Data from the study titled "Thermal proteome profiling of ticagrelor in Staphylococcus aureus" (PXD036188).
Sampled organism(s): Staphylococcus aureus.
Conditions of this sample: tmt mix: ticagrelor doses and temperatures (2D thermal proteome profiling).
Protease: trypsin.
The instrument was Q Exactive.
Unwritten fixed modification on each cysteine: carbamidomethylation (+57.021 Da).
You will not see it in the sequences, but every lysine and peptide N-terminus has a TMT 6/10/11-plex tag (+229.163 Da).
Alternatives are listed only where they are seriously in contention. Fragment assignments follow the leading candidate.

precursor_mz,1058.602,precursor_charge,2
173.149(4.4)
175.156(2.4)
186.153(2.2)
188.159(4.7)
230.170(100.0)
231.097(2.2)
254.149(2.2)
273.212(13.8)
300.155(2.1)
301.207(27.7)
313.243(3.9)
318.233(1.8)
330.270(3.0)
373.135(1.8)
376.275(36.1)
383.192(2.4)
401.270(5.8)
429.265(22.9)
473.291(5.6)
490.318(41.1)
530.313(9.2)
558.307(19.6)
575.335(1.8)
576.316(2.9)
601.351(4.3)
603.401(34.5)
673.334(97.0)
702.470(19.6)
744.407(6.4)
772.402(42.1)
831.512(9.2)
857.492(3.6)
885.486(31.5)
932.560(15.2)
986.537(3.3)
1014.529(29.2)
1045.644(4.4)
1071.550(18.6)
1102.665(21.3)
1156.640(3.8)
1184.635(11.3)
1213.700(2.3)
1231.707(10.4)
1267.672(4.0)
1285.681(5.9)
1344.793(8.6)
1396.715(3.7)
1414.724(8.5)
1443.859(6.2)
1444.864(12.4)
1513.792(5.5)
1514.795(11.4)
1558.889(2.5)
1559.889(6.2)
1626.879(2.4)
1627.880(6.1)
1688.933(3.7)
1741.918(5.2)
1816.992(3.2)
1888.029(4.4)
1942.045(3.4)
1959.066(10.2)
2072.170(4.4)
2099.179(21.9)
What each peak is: y1 +K at 376.28 | y2 +N at 490.32 | y3 +L at 603.40 | y4 +V at 702.47 | y5 +E at 831.51 | y6 +T at 932.56 | y7 +L at 1045.64 | y8 +G at 1102.67 | y9 +E at 1231.71 | y10 +L at 1344.79 | y11 +V at 1443.86 | y12 +D at 1558.89 | b1 +A at 301.21 | b2 +Q at 429.27 | b3 +E at 558.31 | b4 +D at 673.33 | b5 +V at 772.40 | b6 +L at 885.49 | b7 +E at 1014.53 | b8 +G at 1071.55 | b9 +L at 1184.64 | b10 +T at 1285.68 | b11 +E at 1414.72 | b12 +V at 1513.79 | b13 +L at 1626.88 | y2-NH3 at 473.29 | y9-H2O at 1213.70 | b10-H2O at 1267.67 | b11-H2O at 1396.72 | a1 at 273.21 | a2 at 401.27 | a3 at 530.31 | a5 at 744.41 | a6 at 857.49 | a7 at 986.54 | a9 at 1156.64 | internal-TE at 231.10 | internal-LEG at 300.16 | internal-QED at 373.14 | tag ion at 230.17
Best candidate: AQEDVLEGLTEVLNK [0.99]
Bond coverage: 14 of 14
Protein: Catabolite control protein A (ccpA, P67655)
Protein's organism: Staphylococcus aureus
Measured neutral mass: 2115.189 Da
Residues whose order the peaks leave open: none